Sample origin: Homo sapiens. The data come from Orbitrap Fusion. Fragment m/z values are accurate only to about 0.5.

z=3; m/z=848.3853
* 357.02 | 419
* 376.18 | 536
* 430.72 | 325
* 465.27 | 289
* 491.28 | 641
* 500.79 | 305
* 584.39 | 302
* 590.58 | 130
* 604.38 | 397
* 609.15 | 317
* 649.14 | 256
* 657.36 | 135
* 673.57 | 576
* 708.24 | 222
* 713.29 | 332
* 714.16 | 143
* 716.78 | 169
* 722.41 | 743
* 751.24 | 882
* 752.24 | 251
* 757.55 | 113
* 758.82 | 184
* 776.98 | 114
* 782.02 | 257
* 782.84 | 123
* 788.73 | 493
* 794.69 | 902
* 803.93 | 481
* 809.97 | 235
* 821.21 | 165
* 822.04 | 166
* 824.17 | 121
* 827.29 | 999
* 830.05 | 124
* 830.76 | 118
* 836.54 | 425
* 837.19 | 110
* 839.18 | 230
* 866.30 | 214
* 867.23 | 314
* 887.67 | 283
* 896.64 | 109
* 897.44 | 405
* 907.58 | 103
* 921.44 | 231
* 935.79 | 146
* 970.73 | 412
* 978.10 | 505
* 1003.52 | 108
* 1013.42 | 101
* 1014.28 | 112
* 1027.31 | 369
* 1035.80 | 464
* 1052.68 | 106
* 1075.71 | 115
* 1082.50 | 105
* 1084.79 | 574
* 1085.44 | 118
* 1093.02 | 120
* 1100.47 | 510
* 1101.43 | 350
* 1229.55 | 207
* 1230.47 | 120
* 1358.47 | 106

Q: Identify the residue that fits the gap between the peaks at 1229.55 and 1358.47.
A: It works out to 128.92, which fits glutamate (E) (residue mass 129.04).

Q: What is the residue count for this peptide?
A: 18 residues long.

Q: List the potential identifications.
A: {"(+229.16)-ATSSHFS(+79.97)ASEESM(+15.99)DFLDK(+229.16)": "85%", "(+229.16)-ATSSHFSAS(+79.97)EESM(+15.99)DFLDK(+229.16)": "5%"}
Localization is not certain.

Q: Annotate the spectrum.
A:
751.24 → y4
722.41 → b11++
491.28 → y2
673.57 → b11-H3PO4++
1084.79 → b17++
376.18 → y1
1100.47 → y7
978.10 → b16-H3PO4++
970.73 → b15++
604.38 → y3
1027.31 → b7 or b16++
1101.43 → y7 M+1
713.29 → b5
430.72 → b6++
500.79 → b8-H3PO4++
584.39 → b9-H2O++
465.27 → b7-H3PO4++
752.24 → y4 M+1
921.44 → b15-H3PO4++
839.18 → b13++
866.30 → y5
1229.55 → y8
758.82 → y11++
716.78 → b12-H3PO4++
714.16 → b5 M+1
1230.47 → y8 M+1
896.64 → b14++
1358.47 → y9
1082.50 → y7-H2O
1013.42 → y6

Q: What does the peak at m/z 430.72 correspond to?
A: m/z 430.72 represents b6++, namely the first 6 residues (ATSSHF), charge 2+.